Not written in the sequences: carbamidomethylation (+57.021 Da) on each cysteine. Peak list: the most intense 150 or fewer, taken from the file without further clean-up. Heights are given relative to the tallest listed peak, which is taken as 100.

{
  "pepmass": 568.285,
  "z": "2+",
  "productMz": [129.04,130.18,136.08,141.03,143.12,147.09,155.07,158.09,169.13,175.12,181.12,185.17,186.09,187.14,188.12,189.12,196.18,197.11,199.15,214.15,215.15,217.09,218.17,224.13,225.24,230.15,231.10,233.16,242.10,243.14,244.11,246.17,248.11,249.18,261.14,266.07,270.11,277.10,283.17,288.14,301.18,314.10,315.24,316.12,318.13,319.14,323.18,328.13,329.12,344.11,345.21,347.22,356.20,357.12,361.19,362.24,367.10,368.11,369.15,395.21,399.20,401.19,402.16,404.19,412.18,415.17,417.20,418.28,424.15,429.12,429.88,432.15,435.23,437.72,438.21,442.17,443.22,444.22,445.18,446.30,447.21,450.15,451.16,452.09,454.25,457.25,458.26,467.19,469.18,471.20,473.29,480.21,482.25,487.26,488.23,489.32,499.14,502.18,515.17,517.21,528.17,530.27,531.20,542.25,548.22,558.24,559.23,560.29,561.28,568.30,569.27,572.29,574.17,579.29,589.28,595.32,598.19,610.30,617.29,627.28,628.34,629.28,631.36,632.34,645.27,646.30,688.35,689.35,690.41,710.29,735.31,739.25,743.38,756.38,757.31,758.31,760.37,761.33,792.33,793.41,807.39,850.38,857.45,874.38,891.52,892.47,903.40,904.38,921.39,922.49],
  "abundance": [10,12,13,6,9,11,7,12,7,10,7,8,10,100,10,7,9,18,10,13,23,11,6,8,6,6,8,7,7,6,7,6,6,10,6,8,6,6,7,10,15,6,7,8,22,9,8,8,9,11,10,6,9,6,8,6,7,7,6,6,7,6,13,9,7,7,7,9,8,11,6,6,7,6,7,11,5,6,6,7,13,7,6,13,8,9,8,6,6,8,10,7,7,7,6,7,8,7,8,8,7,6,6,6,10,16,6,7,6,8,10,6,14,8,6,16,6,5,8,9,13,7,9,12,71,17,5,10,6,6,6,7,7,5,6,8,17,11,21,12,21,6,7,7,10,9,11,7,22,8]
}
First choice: TIEFPTENGK
ID confidence: 99%
Modified residues: none
Molecular formula: C50H78N12O18
Calculated mass: 1134.5557 Da
Explained intensity: 30%
Bonds covered: 7 of 9
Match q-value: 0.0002
Protein's organism: Trichodesmium erythraeum
Peaks accounted for: 129.04 (y1-H2O), 147.09 (y1), 186.09 (y2-H2O), 187.14 (a2), 197.11 (b2-H2O), 215.15 (b2), 316.12 (a3), 318.13 (y3), 323.18 (y6²⁺), 344.11 (b3), 447.21 (y4), 473.29 (b4-H2O), 548.22 (y5), 627.28 (y6-H2O), 645.27 (y6), 646.30 (y6 13C), 689.35 (b6), 792.33 (y7), 793.41 (y7 13C), 903.40 (y8-H2O), 921.39 (y8), 922.49 (y8 13C)

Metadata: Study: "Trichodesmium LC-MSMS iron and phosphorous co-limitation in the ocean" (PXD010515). Origin (species): Trichodesmium erythraeum IMS101. Experimental condition: strain: IMS101. Proteins were cut into peptides with trypsin. Analysis was carried out on Orbitrap Fusion. Fragment tolerance: 0.5 m/z.